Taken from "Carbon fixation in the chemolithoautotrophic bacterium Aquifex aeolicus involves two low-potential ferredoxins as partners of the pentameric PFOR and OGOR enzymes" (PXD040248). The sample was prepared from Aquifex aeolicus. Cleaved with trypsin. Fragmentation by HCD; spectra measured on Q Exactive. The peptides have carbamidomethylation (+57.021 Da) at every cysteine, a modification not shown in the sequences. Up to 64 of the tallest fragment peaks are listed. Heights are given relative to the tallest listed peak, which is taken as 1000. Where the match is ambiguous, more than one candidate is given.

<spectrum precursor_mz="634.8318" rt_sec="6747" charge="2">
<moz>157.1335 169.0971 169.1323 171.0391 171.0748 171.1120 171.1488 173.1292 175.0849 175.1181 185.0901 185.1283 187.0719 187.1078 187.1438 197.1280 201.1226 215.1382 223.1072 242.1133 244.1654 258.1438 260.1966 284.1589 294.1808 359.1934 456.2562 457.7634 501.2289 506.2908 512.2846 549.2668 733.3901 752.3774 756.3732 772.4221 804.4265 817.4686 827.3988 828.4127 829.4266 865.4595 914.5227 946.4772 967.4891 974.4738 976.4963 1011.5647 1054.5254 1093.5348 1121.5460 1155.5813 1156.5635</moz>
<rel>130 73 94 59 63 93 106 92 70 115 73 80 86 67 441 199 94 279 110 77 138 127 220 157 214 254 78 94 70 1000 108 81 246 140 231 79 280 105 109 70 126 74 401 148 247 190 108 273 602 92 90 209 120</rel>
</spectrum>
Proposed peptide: ITSYANLMDIK
Posterior probability: 0.99
PTMs: none; Molecular formula: C56H93N13O18S; Precursor mass error: +0.6 ppm; Backbone bonds with an ion: 5 of 10; Taxon: Aquifex aeolicus; Observed mass: 1267.649 Da; Specificity: one end was not made by the enzyme
What each peak is: 260.1966 y2, 733.3901 y6, 804.4265 y7, 967.4891 y8, 1054.5254 y9, 215.1382 b2, 197.1280 b2-18, 284.1589 b3-18, 187.1438 a2